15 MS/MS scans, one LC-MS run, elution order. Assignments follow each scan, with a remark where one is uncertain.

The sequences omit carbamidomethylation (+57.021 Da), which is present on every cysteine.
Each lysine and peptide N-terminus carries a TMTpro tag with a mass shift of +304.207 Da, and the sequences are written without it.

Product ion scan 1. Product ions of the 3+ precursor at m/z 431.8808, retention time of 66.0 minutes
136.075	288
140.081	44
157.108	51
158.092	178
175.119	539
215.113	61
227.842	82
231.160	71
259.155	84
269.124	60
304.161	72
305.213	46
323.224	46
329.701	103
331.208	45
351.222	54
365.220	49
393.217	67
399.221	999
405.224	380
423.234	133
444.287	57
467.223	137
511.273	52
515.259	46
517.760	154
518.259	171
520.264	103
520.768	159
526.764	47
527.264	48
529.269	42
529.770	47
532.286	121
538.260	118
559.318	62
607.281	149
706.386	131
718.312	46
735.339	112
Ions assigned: 399.22 = p-98^3; 175.12 = y1; 136.08 = imm(Y); 158.09 = y1-17; 607.28 = y5-98; 467.22 = y3; 538.26 = y4; 735.34 = y6-98; 329.70 = b3-98^2; 304.16 = y2; 231.16 = b1^2; 511.27 = b6-98^2; 157.11 = y1-18; 365.22 = b4-98^2; 305.21 = cleaved tag
Sequence: RQS(+79.97)AYER
Certainty: confident, 98%
Competing matches: none
Intensity explained: 56%; Observed mass: 1292.621 Da; Order not fixed by the main ion series: Q2-S3

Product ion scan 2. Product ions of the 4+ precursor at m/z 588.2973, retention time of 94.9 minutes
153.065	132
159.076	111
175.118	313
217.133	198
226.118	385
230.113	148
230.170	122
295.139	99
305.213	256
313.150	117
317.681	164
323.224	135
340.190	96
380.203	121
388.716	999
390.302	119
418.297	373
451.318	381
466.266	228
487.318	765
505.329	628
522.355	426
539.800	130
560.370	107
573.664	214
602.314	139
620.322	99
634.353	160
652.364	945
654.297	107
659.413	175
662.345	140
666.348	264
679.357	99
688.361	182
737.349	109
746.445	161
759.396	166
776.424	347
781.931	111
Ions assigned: 388.72 = y6^2; 652.36 = b3; 487.32 = b2-18; 505.33 = b2; 226.12 = internal PQ; 418.30 = b1; 776.42 = y6; 175.12 = y1; 305.21 = cleaved tag; 688.36 = y13-98^2; 759.40 = y6-17; 634.35 = b3-18; 230.11 = internal SAA; 662.35 = y5-17; 602.31 = internal PPHNR; 380.20 = y6-17^2; 390.30 = a1; 313.15 = internal PQS; 159.08 = internal SA; 737.35 = y13^2; 295.14 = internal PQS-18; 340.19 = y5^2
Sequence: LSM(+15.99)PQSAAVSTT(+79.97)PPHNRR
Certainty: unlikely, 30%
Competing matches: LSM(+15.99)PQS(+79.97)AAVSTTPPHNRR (unlikely, 25%); LSM(+15.99)PQSAAVS(+79.97)TTPPHNRR (unlikely, 25%); LSM(+15.99)PQSAAVST(+79.97)TPPHNRR (unlikely, 10%)
These differ only in where the modification sits.
Observed mass: 2349.160 Da

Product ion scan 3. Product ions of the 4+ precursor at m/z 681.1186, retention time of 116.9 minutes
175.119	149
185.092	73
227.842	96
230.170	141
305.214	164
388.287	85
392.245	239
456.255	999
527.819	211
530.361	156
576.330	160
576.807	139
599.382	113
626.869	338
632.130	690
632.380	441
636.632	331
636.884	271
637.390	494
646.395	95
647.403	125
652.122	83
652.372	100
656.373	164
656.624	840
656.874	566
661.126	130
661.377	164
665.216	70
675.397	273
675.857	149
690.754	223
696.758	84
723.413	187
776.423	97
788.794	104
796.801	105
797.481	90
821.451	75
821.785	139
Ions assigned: 456.26 = y4; 656.62 = p-98^4; 656.87 = p-98^4+i; 637.39 = b7-98^2; 626.87 = y9-98^2; 675.40 = b4; 392.25 = b1; 527.82 = y7-98^2; 305.21 = cleaved tag; 576.33 = b3; 530.36 = internal PK; 175.12 = y1; 675.86 = y9^2; 576.81 = y7^2; 647.40 = a4; 776.42 = b9-18^2; 185.09 = internal PS
Sequence: SPSVPKS(+79.97)PTPKS(+79.97)PPSR
Certainty: probable, 90%
Competing matches: none
Intensity explained: 57%; Observed mass: 2720.445 Da; Order not fixed by the main ion series: P2-S3, P5-S7, P8-T9, P10-S12, P13-S15

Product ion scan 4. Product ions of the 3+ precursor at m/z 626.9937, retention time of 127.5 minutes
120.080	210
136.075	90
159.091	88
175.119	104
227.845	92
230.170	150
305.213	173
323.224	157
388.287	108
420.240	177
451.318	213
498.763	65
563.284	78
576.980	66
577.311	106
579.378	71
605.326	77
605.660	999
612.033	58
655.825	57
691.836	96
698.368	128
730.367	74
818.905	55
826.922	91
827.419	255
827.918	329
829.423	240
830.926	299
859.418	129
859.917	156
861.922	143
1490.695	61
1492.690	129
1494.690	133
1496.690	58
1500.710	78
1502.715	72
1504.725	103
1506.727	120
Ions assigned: 605.66 = p-64^3; 451.32 = y1; 120.08 = imm(F); 420.24 = b1; 305.21 = cleaved tag; 698.37 = y8-64^2; 159.09 = imm(W); 730.37 = y8^2; 579.38 = y2
Sequence: DWFRDEM(+15.99)QK
Certainty: possible, 50%
Competing matches: none of these (possible, 50%)
Observed mass: 1877.959 Da

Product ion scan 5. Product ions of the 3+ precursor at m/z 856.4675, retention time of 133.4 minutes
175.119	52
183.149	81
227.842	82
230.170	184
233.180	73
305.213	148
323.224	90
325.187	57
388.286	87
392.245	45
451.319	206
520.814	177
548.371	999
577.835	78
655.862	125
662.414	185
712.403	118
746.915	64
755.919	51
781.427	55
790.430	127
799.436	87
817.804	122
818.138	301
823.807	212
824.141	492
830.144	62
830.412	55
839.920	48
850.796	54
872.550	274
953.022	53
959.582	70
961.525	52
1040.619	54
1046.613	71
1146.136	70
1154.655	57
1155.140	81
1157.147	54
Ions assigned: 548.37 = y2; 824.14 = p-98^3+i; 872.55 = y5; 823.81 = p-98^3; 451.32 = y1; 662.41 = y3; 520.81 = b4^2; 305.21 = cleaved tag; 655.86 = b7-98^2; 712.40 = b8-98^2; 799.44 = b10-98^2; 577.84 = b5^2; 1046.61 = y7; 959.58 = y6; 325.19 = internal PLN; 1154.66 = b5; 1040.62 = b4; 850.80 = p-17^3; 961.53 = b13-98^2; 755.92 = b9-98^2; 392.25 = b1
Sequence: SKTDNSS(+79.97)LSSPLNPK
Certainty: possible, 60%
Competing matches: SKTDNS(+79.97)SLSSPLNPK (unlikely, 35%)
These differ only in where the modification sits.
Observed mass: 2566.381 Da

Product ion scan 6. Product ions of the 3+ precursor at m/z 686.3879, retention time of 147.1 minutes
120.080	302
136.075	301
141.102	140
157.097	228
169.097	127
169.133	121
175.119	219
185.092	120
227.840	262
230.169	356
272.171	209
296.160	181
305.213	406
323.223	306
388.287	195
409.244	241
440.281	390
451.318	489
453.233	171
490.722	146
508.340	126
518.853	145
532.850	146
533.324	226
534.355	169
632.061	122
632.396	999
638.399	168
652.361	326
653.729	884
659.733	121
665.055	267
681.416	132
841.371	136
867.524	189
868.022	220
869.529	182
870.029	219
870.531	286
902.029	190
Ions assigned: 653.73 = p-98^3; 451.32 = y1; 305.21 = cleaved tag; 665.06 = p-64^3; 533.32 = b2; 534.36 = y2-64; 532.85 = b4^2; 681.42 = b7-98^2
Sequence: LDKVLS(+79.97)DM(+15.99)K
Certainty: possible, 45%
Competing matches: none of these (possible, 55%)
Observed mass: 2056.142 Da

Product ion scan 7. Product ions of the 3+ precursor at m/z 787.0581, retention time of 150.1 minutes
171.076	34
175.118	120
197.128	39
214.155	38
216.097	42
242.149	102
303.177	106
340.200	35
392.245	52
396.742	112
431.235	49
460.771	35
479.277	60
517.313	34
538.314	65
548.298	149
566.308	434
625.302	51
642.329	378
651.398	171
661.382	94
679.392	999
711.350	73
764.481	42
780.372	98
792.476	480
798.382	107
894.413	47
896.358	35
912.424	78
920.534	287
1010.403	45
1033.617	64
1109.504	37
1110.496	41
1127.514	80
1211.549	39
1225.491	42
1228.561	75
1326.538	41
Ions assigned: 679.39 = b4; 792.48 = b5; 566.31 = b3; 642.33 = y5; 920.53 = b6; 651.40 = a4; 548.30 = b3-18; 175.12 = y1; 798.38 = y7-98; 303.18 = y2; 242.15 = internal IQ; 661.38 = b4-18; 1127.51 = y10-98; 912.42 = y8-98; 1228.56 = y11-98; 711.35 = y6-98; 538.31 = a3; 1033.62 = b7; 479.28 = b2; 392.25 = b1; 625.30 = y5-17; 431.24 = y3; 1010.40 = y8; 216.10 = internal SQ; 1225.49 = y10; 764.48 = a5; 1326.54 = y11; 214.16 = internal IQ-28; 896.36 = y7
Sequence: SSSLIQLTSQNSS(+79.97)PNQQR
Certainty: probable, 95%
Competing matches: none
Intensity explained: 89%; Observed mass: 2358.152 Da; Order not fixed by the main ion series: S9-Q10, S12-S13, P14-N15

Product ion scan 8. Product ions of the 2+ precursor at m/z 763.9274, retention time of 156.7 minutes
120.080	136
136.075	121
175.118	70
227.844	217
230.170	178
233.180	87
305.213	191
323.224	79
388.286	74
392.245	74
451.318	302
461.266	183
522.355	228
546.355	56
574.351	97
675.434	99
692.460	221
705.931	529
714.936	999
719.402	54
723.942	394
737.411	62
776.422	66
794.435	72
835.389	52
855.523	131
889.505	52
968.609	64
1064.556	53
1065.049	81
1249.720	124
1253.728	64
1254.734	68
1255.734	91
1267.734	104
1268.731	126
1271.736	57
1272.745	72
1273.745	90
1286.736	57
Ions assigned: 714.94 = p-98^2; 451.32 = y1; 522.36 = y2; 692.46 = y4; 305.21 = cleaved tag; 461.27 = b2-98; 855.52 = y5; 136.08 = imm(Y); 675.43 = y4-17; 574.35 = b3-98; 392.25 = b1; 794.44 = b5-98; 968.61 = y6; 737.41 = b4-98; 835.39 = b4
Sequence: SS(+79.97)LYGIAK
Certainty: confident, 98%
Competing matches: none
Intensity explained: 49%; Observed mass: 1525.840 Da; Order not fixed by the main ion series: G5-I6

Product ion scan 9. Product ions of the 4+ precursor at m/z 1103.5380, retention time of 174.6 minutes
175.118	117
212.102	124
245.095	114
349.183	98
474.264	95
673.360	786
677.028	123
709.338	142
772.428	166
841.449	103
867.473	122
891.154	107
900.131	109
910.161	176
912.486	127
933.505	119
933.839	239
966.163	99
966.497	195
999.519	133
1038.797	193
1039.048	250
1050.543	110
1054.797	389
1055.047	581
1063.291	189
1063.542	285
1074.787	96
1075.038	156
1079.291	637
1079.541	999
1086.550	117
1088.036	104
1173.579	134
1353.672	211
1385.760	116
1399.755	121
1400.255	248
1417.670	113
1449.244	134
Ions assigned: 673.36 = y6; 1400.26 = b26-98^2+i; 966.50 = b26^3+i; 772.43 = y7; 709.34 = y14-98^2; 1173.58 = y12-98; 999.52 = y10-98; 912.49 = y9-98; 1399.76 = b26-98^2; 175.12 = y1; 1086.55 = y11-98; 1417.67 = y14-98; 841.45 = y8-98; 966.16 = b26^3; 349.18 = y3; 474.26 = b6^2
Sequence: EAASQRPLS(+79.97)SSASNRLSVSSLLAAGAPM(+15.99)SSSAS(+79.97)VPNLSSR
Certainty: unlikely, 15%
Competing matches: EAASQRPLSSSASNRLS(+79.97)VSSLLAAGAPM(+15.99)SSSAS(+79.97)VPNLSSR (unlikely, 10%); EAASQRPLSSSASNRLSVS(+79.97)SLLAAGAPM(+15.99)SSSAS(+79.97)VPNLSSR (unlikely, 10%); EAASQRPLSSSASNRLSVSS(+79.97)LLAAGAPM(+15.99)SSSAS(+79.97)VPNLSSR (unlikely, 10%); none of these (possible, 55%)
These differ only in where the modification sits.
Observed mass: 4410.123 Da

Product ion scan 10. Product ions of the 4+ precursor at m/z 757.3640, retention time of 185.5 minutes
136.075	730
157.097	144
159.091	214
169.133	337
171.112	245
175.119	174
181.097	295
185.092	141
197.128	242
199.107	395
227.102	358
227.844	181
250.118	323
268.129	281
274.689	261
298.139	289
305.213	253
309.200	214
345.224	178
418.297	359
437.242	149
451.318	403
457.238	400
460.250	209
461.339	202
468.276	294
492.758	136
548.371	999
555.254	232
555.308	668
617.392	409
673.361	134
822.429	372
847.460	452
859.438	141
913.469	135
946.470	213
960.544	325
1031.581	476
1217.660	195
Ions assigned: 548.37 = y2; 136.08 = imm(Y); 555.31 = b2; 617.39 = y3-98; 451.32 = y1; 457.24 = y5^2; 199.11 = internal PT; 822.43 = b5-98; 169.13 = internal PV-28; 181.10 = internal PT-18; 468.28 = b1; 274.69 = y2^2; 305.21 = cleaved tag; 171.11 = internal PT-28; 197.13 = internal PV; 309.20 = y3-98^2; 157.10 = internal SP-28; 185.09 = internal SP; 913.47 = y5
Sequence: YSPTS(+79.97)PTYSPTSPVYTPTS(+79.97)PK
Certainty: likely, 70%
Competing matches: YSPT(+79.97)SPTYSPTSPVYTPTS(+79.97)PK (unlikely, 10%); none of these (unlikely, 20%)
These differ only in where the modification sits.
Observed mass: 3025.427 Da

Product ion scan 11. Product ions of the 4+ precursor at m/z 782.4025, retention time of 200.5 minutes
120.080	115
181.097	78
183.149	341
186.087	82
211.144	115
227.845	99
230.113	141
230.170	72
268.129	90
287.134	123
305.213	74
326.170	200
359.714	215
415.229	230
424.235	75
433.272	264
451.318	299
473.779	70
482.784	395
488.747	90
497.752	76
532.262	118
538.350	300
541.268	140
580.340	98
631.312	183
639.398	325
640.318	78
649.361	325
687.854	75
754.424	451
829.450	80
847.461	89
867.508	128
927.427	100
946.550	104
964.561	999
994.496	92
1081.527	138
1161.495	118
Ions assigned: 964.56 = y6; 754.42 = y4; 482.78 = y6^2; 183.15 = internal PL-28; 639.40 = y3; 649.36 = b3-98; 538.35 = y2; 451.32 = y1; 433.27 = b1; 326.17 = internal PLD; 230.11 = internal TQ; 1081.53 = b7-98; 867.51 = y5; 287.13 = internal TQG; 1161.50 = b7-18; 120.08 = imm(F); 211.14 = internal PL; 946.55 = y6-18; 927.43 = b5-18; 580.34 = b2; 994.50 = b6-98; 847.46 = b5-98; 186.09 = internal QG; 305.21 = cleaved tag; 473.78 = y6-18^2
Sequence: QFS(+79.97)PTM(+15.99)SPTLSSITQGVPLDTSK
Certainty: confident, 99%
Competing matches: none
Intensity explained: 76%; Observed mass: 3125.581 Da; Order not fixed by the main ion series: S3-V17

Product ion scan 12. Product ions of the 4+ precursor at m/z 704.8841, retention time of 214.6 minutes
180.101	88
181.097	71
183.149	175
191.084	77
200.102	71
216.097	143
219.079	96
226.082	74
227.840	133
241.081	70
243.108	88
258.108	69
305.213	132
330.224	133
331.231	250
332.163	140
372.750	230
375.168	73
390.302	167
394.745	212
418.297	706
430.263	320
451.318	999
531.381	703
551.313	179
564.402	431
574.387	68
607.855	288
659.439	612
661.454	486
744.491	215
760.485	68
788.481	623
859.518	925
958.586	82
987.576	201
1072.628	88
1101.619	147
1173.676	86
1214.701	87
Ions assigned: 451.32 = y1; 859.52 = b5; 418.30 = b1; 531.38 = b2; 788.48 = b4; 659.44 = b3; 661.45 = y3; 564.40 = y2; 430.26 = y5-98^2; 331.23 = y3^2; 372.75 = y4-98^2; 744.49 = y4-98; 987.58 = b6; 390.30 = a1; 1101.62 = b7; 216.10 = internal TN; 332.16 = internal LM(+15.99)A; 305.21 = cleaved tag; 219.08 = internal M(+15.99)A; 1072.63 = y7-98; 243.11 = internal QN; 1214.70 = b8; 1173.68 = y8-98; 958.59 = y6-98; 191.08 = internal M(+15.99)A-28; 375.17 = internal NLM(+15.99); 200.10 = internal AQ; 258.11 = internal QE; 760.49 = a4
Sequence: ILQEAQNLM(+15.99)ALTNVDT(+79.97)PLK
Certainty: confident, 99%
Competing matches: none
Intensity explained: 85%; Observed mass: 2815.507 Da; Order not fixed by the main ion series: M9-T16

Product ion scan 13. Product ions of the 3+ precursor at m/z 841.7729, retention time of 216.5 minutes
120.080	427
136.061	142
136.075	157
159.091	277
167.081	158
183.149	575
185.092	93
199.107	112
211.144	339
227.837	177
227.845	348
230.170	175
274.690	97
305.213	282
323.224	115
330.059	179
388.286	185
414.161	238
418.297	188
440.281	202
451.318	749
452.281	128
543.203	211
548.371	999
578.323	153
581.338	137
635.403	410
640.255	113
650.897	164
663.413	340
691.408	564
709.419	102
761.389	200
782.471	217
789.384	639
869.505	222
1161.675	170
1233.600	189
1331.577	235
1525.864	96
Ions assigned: 548.37 = y2; 451.32 = y1; 789.38 = b4; 183.15 = internal LP-28; 691.41 = b4-98; 120.08 = imm(F); 635.40 = y3; 211.14 = internal LP; 305.21 = cleaved tag; 414.16 = internal PSND; 1331.58 = b9; 869.51 = y5; 782.47 = y4; 543.20 = internal PSNDE; 761.39 = a4; 1233.60 = b9-98; 167.08 = internal PS-18; 578.32 = b3-98; 452.28 = b1; 640.26 = internal PSNDEP; 274.69 = y2^2; 185.09 = internal PS
Sequence: FS(+79.97)GLPSNDEPILSFSPK
Certainty: confident, 99%
Competing matches: none
Intensity explained: 69%; Observed mass: 2522.297 Da; Order not fixed by the main ion series: S2-L4, P5-E9, P10-L12

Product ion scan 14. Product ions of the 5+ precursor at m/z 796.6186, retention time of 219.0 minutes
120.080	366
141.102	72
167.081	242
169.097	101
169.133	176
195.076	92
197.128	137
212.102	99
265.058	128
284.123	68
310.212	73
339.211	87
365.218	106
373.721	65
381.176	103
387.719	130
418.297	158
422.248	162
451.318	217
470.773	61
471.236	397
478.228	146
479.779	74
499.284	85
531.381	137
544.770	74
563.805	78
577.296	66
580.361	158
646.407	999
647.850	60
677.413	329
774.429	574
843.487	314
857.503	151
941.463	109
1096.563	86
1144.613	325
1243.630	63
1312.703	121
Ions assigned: 646.41 = b3; 471.24 = y5^2; 120.08 = imm(F); 677.41 = y3; 1144.61 = b8; 843.49 = y5-98; 451.32 = y1; 169.13 = internal PV-28; 422.25 = y5-98^2; 580.36 = y2; 418.30 = b1; 857.50 = b5; 478.23 = internal PPPAD; 197.13 = internal PV; 531.38 = b2; 265.06 = internal PS(+79.97); 1312.70 = b10; 941.46 = y5; 365.22 = internal PAPV; 381.18 = internal PPAD; 169.10 = internal PA; 212.10 = internal PN; 339.21 = y3^2; 544.77 = y6^2; 310.21 = internal PVL; 141.10 = internal PA-28; 284.12 = internal GEP; 577.30 = internal PPPADV; 373.72 = y4-98^2
Sequence: ILDPNTGEPAPVLSSPPPADVSTFLAFPS(+79.97)PEK
Certainty: probable, 90%
Competing matches: none
Intensity explained: 78%; Observed mass: 3978.057 Da; Order not fixed by the main ion series: P4-N5, T6-E8, P9-A10, P11-A26, P28-S29

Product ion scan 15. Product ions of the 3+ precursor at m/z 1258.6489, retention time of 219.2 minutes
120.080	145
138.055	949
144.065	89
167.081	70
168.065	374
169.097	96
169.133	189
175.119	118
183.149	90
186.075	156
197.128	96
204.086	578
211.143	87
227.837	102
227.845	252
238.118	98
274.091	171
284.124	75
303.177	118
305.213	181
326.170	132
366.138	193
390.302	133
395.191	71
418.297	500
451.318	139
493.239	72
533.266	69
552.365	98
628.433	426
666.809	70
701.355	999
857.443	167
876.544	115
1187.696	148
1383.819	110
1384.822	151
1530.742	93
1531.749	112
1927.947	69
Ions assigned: 701.36 = y6; 418.30 = b1; 628.43 = b3; 305.21 = cleaved tag; 857.44 = y8; 1384.82 = b10+i; 1187.70 = b8; 120.08 = imm(F); 390.30 = a1; 326.17 = internal PLD; 175.12 = y1; 303.18 = y2; 1531.75 = y15+i; 1383.82 = b10; 1530.74 = y15; 284.12 = internal PEG; 533.27 = y4
Sequence: IPLPLDSFPVPVST(+79.97)PEGLGTSSNNLGVPATEQR
Certainty: possible, 50%
Competing matches: IPLPLDSFPVPVS(+79.97)TPEGLGTSSNNLGVPATEQR (unlikely, 30%); none of these (unlikely, 20%)
These differ only in where the modification sits.
Observed mass: 3772.925 Da

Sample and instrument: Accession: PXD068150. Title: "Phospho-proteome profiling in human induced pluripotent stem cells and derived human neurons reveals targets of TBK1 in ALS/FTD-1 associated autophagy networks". The material is from Homo sapiens. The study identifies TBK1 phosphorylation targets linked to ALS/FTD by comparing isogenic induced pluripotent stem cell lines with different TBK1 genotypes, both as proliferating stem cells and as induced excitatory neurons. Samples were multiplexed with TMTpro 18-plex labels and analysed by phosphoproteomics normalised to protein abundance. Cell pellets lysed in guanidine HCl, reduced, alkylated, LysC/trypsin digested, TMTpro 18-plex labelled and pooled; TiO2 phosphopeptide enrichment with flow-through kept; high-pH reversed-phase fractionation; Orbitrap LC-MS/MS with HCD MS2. Recorded for this sample: method: TMTpro 18-plex, Orbitrap HCD MS2. The peptides result from digestion with trypsin. The fragments were produced by HCD.